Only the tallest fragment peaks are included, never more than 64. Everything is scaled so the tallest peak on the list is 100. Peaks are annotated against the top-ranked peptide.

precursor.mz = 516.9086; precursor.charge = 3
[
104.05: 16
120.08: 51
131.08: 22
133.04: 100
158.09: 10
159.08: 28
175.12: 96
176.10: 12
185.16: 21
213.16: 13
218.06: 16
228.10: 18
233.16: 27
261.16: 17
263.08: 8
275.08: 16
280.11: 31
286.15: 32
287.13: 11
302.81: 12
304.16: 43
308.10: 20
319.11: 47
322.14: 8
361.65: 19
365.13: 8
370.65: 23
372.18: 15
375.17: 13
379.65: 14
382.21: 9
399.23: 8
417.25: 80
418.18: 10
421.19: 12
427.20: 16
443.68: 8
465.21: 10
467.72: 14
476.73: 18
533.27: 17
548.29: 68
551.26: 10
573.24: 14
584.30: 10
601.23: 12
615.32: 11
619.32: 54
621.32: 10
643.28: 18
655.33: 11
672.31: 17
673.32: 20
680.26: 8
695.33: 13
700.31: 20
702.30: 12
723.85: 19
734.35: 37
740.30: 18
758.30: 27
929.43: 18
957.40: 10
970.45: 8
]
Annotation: 133.04 -> imm(C(cam)); 175.12 -> y1; 417.25 -> y3; 548.29 -> y4; 619.32 -> y5; 120.08 -> imm(F); 319.11 -> b3; 304.16 -> y2; 286.15 -> y2-H2O; 280.11 -> internal-C[Carbamidomethyl]F-CO; 159.08 -> b2; 758.30 -> y6; 233.16 -> internal-FI-CO; 370.65 -> y6-H2O++; 131.08 -> a2; 185.16 -> internal-IV-CO; 308.10 -> internal-C[Carbamidomethyl]F; 740.30 -> y6-H2O; 476.73 -> y8-H2O++; 261.16 -> internal-FI; 533.27 -> y9-H2O++; 427.20 -> y7-H2O++; 104.05 -> imm(M); 218.06 -> internal-GC[Carbamidomethyl]; 379.65 -> y6++; 213.16 -> internal-IV; 421.19 -> internal-C[Carbamidomethyl]FI; 158.09 -> y1-NH3; 399.23 -> y3-H2O; 970.45 -> y8; 365.13 -> internal-GC[Carbamidomethyl]F
Candidate: TGC[Carbamidomethyl]FIVIDAMLER with an aluminium ion in place of three protons (+23.958 Da); the site is not settled (90%)
Observed mass: 1547.704 Da

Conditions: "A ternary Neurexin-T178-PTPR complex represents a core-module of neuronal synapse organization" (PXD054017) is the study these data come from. The study's record names Mus musculus and Rattus norvegicus. The protein sample was treated with trypsin for digestion.